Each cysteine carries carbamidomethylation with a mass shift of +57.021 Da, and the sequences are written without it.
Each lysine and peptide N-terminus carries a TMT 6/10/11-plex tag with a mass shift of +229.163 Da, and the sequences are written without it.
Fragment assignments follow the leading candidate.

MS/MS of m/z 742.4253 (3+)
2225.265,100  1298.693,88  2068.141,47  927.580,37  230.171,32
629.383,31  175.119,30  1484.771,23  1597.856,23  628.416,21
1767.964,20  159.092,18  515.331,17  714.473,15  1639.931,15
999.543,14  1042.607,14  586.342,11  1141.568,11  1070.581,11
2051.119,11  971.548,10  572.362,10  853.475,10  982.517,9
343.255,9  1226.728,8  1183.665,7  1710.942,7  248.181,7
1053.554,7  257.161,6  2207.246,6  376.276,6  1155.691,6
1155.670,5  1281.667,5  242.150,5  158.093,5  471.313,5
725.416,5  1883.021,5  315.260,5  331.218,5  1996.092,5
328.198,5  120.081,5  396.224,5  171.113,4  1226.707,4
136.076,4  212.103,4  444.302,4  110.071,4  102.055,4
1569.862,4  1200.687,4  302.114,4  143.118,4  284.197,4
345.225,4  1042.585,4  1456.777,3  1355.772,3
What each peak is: {"102.06": "imm. E", "143.12": "LG-CO internal", "158.09": "y1-NH3", "159.09": "imm. W", "171.11": "LG internal", "175.12": "y1", "230.17": "tag ion", "242.15": "GLA internal", "257.16": "y2-NH3", "284.20": "LLG internal", "302.11": "DW internal", "315.26": "a1", "328.20": "y3-NH3", "343.26": "b1", "345.23": "y3", "471.31": "b2", "515.33": "y5", "586.34": "b3", "628.42": "y6", "725.42": "b4-NH3", "853.48": "b5-NH3", "927.58": "y8", "971.55": "a6", "982.52": "b6-NH3", "999.54": "b6", "1042.59": "a7", "1042.61": "y9", "1053.55": "b7-NH3", "1070.58": "b7", "1155.67": "a8", "1155.69": "y10", "1183.67": "b8", "1226.73": "y11", "1281.67": "b9-NH3", "1298.69": "b9", "1355.77": "y12", "1456.78": "a10", "1484.77": "b10", "1569.86": "a11", "1597.86": "b11", "1639.93": "y14", "1710.94": "b12", "1767.96": "b13", "1883.02": "y16", "2225.27": "parent"}
Proposed sequence: IQDRQEAIDWLLGLAVR
Chance of being right: 0.99
Modifications: only the fixed ones
Molecular formula: C97[13C]4H166N27[15N]O28
Monoisotopic mass: 2224.2531 Da
Precursor mass error: +0.4 ppm
Bond coverage: 14 of 16
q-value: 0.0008
Protein match: RNA transcription, translation and transport factor protein (RTRAF, Q9Y224)
Taxon: Homo sapiens
Precursor neutral mass: 2224.254 Da
Residues whose order the peaks leave open: R4-Q5, A15-V16

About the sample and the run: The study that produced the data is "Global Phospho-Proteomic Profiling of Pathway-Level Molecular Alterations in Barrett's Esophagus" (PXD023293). The sample originates from Homo sapiens. Sample details: material: esophageal biopsy; multiplexed: Barrett's esophagus, paired adjacent normal and non-Barrett's control biopsies. Proteins were proteolysed with trypsin. Data were collected on Q Exactive HF-X. Peaks come from MaxQuant's processed lists, in which most multiply charged fragments are given as 1+.